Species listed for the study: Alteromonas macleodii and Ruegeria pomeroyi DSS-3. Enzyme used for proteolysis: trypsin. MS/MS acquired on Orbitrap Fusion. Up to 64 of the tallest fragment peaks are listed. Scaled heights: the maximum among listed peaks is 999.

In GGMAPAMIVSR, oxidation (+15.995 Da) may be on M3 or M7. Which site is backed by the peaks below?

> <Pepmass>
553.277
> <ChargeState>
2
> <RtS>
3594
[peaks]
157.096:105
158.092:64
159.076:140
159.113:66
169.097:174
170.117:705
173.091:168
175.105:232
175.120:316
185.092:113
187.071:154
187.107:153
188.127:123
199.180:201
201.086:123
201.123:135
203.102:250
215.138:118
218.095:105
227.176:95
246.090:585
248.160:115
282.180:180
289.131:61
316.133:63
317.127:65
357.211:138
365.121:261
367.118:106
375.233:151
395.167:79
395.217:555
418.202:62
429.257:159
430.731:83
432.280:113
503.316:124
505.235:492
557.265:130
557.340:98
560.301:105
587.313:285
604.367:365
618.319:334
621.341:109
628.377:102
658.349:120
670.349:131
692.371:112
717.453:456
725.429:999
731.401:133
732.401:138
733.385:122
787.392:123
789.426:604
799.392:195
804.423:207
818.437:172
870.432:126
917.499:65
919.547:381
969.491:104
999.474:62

Site assignment: M7 (GGMAPAM(+15.99)IVSR). Take b3 at 246.090, y7^2 at 395.217 and y7 at 789.426: this evidence fits M7 and not M3.

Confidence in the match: confident, 98%
Marked peaks: 158.09 y1-17, 175.12 y1, 218.10 a3, 246.09 b3, 289.13 a4, 316.13 internal PAM(+15.99), 317.13 b4, 395.22 y7^2, 430.73 y8^2, 557.34 y5-64, 621.34 y5, 628.38 y6-64, 692.37 y6, 725.43 y7-64, 789.43 y7
Another precursor seems to contribute: ARAEELEAEAPDTVR, charge 3, m/z 552.94; its peaks: 375.23 y3, 557.27 b5, 587.31 y5, 658.35 y6, 670.35 b6, 787.39 y7, 799.39 b7, 870.43 b8, 999.47 b9